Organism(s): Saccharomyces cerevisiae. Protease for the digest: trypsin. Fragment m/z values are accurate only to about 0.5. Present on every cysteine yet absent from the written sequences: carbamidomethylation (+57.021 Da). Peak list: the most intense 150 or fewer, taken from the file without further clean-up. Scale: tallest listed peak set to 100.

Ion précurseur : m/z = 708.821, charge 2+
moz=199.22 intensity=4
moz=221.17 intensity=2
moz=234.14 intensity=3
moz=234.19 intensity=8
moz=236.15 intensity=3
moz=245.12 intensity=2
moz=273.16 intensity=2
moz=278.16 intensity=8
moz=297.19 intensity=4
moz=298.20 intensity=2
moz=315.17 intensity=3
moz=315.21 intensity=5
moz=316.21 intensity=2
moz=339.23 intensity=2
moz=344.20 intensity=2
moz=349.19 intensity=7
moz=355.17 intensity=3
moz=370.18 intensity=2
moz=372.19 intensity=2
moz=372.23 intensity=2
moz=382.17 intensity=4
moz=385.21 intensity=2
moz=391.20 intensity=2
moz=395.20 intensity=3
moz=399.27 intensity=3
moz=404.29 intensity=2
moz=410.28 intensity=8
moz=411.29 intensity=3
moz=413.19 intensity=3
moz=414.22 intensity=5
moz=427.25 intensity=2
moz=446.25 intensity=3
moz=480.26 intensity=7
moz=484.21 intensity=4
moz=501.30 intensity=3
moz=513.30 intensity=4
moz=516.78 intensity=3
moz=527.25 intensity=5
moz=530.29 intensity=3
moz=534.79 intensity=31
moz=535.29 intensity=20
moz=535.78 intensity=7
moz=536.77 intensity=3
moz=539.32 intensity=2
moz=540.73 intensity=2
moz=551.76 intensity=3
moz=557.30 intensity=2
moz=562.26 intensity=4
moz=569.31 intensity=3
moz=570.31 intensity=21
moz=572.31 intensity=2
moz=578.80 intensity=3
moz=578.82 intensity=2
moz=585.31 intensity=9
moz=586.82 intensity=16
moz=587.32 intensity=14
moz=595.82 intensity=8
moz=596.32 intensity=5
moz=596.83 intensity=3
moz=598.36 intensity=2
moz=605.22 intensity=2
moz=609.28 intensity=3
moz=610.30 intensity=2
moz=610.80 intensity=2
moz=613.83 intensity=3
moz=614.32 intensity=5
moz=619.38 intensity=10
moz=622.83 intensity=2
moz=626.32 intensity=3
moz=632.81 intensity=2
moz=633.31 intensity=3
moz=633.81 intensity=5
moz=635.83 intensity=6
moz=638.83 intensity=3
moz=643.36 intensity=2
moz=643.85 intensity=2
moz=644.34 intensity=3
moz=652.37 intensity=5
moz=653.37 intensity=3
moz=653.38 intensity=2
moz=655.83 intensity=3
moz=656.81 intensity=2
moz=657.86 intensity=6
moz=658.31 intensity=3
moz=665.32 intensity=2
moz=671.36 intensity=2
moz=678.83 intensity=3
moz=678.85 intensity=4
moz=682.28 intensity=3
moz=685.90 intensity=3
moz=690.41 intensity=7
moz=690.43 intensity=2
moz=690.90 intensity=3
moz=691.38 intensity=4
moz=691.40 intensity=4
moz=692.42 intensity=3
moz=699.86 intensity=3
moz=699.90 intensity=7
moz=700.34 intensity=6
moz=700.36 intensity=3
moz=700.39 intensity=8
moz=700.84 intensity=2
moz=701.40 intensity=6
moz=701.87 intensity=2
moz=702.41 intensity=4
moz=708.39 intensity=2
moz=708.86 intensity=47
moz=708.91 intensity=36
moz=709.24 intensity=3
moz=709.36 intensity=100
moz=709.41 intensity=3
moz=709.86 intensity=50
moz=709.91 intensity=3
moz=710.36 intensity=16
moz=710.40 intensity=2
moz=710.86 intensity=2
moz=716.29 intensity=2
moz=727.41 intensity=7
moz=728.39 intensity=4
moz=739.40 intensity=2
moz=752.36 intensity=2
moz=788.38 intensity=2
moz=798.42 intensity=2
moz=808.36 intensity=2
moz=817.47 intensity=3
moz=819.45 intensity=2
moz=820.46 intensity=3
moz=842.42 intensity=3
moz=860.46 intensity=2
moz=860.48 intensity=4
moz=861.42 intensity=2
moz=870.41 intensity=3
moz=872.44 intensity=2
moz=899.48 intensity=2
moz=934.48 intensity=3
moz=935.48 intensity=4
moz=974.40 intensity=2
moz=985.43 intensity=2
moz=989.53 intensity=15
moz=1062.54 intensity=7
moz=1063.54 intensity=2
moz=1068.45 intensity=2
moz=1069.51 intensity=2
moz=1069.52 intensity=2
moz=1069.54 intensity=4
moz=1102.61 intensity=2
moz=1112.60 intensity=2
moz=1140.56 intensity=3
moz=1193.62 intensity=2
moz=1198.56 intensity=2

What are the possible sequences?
{"YNAPEDIGNHMR": 0.99}

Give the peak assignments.
y5 at 614.32, y6 at 727.41, y9 at 1068.45, y9(2+) at 534.79, y10(2+) at 570.31, b2 at 278.16, b3 at 349.19, b4 at 446.25, b6 at 690.41, b8 at 860.48, b9 at 974.40, y4-H2O at 539.32, y5-H2O at 596.32, p-H2O(2+) at 699.90, y6 isotope at 728.39, b8 isotope at 861.42